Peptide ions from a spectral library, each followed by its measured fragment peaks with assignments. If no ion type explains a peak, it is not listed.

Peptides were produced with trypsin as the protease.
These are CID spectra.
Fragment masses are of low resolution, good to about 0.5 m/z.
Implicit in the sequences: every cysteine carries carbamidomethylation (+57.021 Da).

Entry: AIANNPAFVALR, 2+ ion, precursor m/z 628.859
    288.1  9 <y2>
    341.2  37 <y3-H2O>
    359.2  33 <y3>
    458.2  32 <y4>
    467.2  28 <b5-NH3>
    484.2  26 <b5>
    536.8  71 <y10^2>
    605.3  22 <y5>
    619.5  88 <precursor-H2O^2>
    773.4  100 <y7>
    774.4  25 <y7 isotope>
    782.5  10 <b8-NH3>
    881.4  13 <b9-NH3>
    887.5  25 <y8>
    888.6  12 <y8 isotope>
    898.4  17 <b9>
    899.4  12 <b9 isotope>
    1001.5  20 <y9>
    1072.6  13 <y10>
Reliability: 99%